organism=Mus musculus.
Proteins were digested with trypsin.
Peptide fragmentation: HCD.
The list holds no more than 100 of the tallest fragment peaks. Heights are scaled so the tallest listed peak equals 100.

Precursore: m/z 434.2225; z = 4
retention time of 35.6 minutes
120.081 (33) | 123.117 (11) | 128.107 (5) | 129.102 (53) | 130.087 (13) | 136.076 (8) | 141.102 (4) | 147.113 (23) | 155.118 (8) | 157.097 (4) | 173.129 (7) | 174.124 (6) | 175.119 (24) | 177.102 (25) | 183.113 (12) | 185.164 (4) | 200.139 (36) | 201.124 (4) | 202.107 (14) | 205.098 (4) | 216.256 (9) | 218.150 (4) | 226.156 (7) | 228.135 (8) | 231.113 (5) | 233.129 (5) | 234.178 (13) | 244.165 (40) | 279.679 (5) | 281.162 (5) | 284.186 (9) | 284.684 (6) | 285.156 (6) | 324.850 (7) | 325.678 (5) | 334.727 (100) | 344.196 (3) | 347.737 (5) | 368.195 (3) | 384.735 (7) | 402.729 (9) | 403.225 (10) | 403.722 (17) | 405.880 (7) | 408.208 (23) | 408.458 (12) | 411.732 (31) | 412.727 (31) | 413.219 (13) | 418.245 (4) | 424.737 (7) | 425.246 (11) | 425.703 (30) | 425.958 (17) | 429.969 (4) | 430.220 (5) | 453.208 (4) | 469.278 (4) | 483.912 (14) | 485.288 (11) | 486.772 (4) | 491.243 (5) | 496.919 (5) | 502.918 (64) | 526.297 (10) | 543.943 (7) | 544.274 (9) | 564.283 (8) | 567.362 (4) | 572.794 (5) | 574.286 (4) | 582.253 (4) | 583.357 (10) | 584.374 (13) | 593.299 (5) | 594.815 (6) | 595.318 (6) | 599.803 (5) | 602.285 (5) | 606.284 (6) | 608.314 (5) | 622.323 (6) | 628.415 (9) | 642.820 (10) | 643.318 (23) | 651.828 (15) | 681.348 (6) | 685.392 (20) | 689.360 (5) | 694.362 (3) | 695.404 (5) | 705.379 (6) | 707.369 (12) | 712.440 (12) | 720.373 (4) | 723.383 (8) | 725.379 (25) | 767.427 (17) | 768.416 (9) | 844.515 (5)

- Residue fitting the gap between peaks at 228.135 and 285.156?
  It works out to 57.021, which fits glycine (G) (residue mass 57.021).

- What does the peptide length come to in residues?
  A total of 15 residues.

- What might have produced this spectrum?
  {"NLGFSAGDREENIRR": "99%"}

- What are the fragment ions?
  y1 +R = 175.119; y4(2+) +NIR = 279.679; y5(2+) +E = 344.196; y7(2+) +RE = 486.772; y7(3+) = 324.850; y9(2+) +GD = 572.794; y10(2+) +A = 608.314; y10(3+) = 405.880; y11(2+) +S = 651.828; y12(3+) +F = 483.912; y13(3+) +G = 502.918; b2 +NL = 228.135; b3 +G = 285.156; y9-NH3(2+) = 564.283; y10-NH3(2+) = 599.803; y11-H2O(2+) = 642.820; y11-NH3(2+) = 643.318; a2 = 200.139; parent-NH3(4+) = 429.969; imm(F) = 120.081; parent-NH3(4+) isotope = 430.220

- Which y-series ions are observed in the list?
  y1, y4, y5, y7, y9, y10, y11, y12 and y13.

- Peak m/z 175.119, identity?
  The peak at m/z 175.119 comes from y1, that is, the last residue (R), charge 1+.

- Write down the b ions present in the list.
  b2 and b3.